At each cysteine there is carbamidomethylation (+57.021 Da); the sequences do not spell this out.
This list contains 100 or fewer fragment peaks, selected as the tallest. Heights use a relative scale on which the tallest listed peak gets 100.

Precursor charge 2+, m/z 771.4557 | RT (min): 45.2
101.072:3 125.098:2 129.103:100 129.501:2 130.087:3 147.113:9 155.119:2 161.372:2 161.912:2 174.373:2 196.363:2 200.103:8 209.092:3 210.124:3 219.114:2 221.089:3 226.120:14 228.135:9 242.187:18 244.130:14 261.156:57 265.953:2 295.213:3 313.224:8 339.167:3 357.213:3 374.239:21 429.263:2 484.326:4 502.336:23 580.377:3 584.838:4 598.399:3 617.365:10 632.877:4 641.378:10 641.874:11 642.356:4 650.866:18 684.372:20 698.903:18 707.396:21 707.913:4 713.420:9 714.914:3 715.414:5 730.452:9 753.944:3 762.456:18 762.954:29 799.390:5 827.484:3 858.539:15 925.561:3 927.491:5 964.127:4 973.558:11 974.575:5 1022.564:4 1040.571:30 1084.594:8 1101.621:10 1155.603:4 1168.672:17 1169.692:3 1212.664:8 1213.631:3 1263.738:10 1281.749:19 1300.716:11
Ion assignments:
immonium Q	101.07
y1-H2O	129.10
y1-NH3	130.09
y1	147.11
int(AQ)	200.10
int(IN)	228.14
b2	242.19
y2-NH3	244.13
y2	261.16
b3-H2O	295.21
b3	313.22
y3-NH3	357.21
y3	374.24
y4-H2O	484.33
y4	502.34
b10 2+	584.84
y5	617.37
b11-NH3 2+	632.88
b11 2+	641.38
b11 2+ M+1	641.87
y11-NH3 2+	642.36
y11 2+	650.87
b6	684.37
y6-NH3	713.42
y12 2+	714.91
y12 2+ M+1	715.41
y6	730.45
precursor-H2O 2+	762.46
precursor-NH3 2+	762.95
y7	858.54
b8	925.56
y8	973.56
b9-H2O	1022.56
b9	1040.57
y9-NH3	1084.59
y9	1101.62
b10	1168.67
y10-NH3	1212.66
b11-H2O	1263.74
b11	1281.75
y11	1300.72
Best match: LKAQQDKLDKINK
Probability: 99%
Theoretical neutral mass: 1540.8937 Da
Precursor mass error: +2.0 ppm
Matched intensity: 82%
Cleavages seen: 12 of 12
Species: Homo sapiens

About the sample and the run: Species sampled: Homo sapiens. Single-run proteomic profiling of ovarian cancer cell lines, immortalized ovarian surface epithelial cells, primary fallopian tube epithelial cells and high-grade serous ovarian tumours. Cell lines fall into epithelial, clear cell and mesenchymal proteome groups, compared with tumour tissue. Cleavage enzyme: trypsin. Fragmentation mode: HCD.